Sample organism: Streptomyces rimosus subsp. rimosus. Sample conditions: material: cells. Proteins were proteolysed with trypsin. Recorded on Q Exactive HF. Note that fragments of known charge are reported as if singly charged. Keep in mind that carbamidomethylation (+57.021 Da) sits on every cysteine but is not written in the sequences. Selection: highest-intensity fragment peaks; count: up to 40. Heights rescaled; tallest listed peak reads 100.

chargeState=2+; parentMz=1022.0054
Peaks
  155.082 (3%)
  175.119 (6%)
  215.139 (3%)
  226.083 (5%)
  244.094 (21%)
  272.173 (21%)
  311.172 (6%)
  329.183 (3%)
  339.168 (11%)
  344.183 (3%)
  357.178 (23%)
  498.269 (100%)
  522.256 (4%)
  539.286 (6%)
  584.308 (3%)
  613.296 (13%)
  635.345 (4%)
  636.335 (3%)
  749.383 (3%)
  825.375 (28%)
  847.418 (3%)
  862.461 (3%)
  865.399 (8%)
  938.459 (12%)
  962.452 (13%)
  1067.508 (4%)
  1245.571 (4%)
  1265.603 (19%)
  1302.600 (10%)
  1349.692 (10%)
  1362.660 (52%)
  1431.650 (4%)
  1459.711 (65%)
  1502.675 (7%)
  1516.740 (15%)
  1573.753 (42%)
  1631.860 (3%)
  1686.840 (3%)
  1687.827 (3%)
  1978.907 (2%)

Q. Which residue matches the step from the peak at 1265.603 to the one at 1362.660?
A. A difference of 97.057 is observed; it matches proline (P), residue mass 97.053.

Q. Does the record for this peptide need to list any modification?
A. No modification to report.

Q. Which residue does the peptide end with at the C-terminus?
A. The residue is arginine (R).

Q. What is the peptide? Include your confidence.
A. ENLLGGPPPTELPDDPEPR (prob. 99%)

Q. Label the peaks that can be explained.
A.
498.269 y4
1459.711 y13
1362.660 y12
1573.753 y15
825.375 y7
357.178 b3
272.173 y2
244.094 b2
1265.603 y11
1516.740 y14
613.296 y5
938.459 y8
339.168 b3-H2O
175.119 y1
226.083 b2-H2O
1067.508 y9
522.256 internal PPPTE
635.345 internal PPPTEL
344.183 internal TEL
155.082 internal GP
329.183 a3
584.308 b6
1686.840 y16

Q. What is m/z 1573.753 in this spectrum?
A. m/z 1573.753 is due to y15, that is, the last 15 residues (GGPPPTELPDDPEPR), charge 1+.